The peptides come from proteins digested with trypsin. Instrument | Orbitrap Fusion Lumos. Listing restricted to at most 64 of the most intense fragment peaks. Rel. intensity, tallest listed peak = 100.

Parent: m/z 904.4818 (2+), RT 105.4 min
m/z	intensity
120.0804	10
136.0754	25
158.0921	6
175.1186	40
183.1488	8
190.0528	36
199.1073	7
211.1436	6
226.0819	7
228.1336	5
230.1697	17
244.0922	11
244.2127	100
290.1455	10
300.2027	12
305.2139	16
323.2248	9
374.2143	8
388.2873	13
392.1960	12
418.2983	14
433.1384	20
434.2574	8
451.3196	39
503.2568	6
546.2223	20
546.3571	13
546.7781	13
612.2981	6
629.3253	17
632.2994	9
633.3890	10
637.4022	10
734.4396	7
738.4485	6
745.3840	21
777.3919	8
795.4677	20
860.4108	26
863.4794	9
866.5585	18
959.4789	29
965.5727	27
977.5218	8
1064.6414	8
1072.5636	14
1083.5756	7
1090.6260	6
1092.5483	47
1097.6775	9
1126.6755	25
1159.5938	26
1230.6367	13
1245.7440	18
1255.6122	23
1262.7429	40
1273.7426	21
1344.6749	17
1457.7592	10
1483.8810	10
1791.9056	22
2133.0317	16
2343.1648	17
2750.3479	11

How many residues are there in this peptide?
13 amino acid residues.

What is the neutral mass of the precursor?
1806.949 Da, from (m/z − 1.00728) × 2.

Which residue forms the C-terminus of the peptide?
K, lysine.

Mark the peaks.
{"y(1) +K(+304.21)": 451.3196, "y(2) +W": 637.4022, "y(3) +T": 738.4485, "y(4) +G": 795.4677, "y(6) +GL": 965.5727, "y(7) +V": 1064.6414, "y(9) +PT": 1262.7429, "b(1) +(+42.01)-M(+15.99)": 190.0528, "b(3) +EN": 433.1384, "b(4) +I": 546.2223, "internal-GLG": 228.1336, "intact tag": 305.2139}

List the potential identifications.
(+42.01)-M(+15.99)ENIPTVGLGTWK(+304.21) - 99%
Looks chimeric with: (+304.21)-LQSTENDYINASLVDIEEAQR [z=3] - y(1) 175.1186, y(3) 374.2143, y(4) 503.2568, b(2) 546.3571, y(5) 632.2994, b(3) 633.3890, b(4) 734.4396, y(6) 745.3840, y(7) 860.4108, b(5) 863.4794, y(8) 959.4789, b(6) 977.5218, y(9) 1072.5636, b(7) 1092.5483, y(10) 1159.5938, y(11) 1230.6367, b(8) 1255.6122, y(12) 1344.6749, y(13) 1457.7592